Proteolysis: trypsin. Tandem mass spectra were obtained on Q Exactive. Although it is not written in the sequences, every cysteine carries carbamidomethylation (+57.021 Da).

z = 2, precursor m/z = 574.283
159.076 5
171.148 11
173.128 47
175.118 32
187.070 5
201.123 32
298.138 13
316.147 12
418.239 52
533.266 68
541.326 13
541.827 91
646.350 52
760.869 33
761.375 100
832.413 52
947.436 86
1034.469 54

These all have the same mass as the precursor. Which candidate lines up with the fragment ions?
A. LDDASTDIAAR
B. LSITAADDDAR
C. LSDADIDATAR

C; LSDADIDATAR.

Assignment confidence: very high
Marked peaks: 175.118 -> y1, 418.239 -> y4, 533.266 -> y5, 646.350 -> y6, 761.375 -> y7, 832.413 -> y8, 947.436 -> y9, 1034.469 -> y10, 201.123 -> b2, 316.147 -> b3, 298.138 -> b3-H2O, 173.128 -> a2, 159.076 -> internal-DA-CO, 187.070 -> internal-DA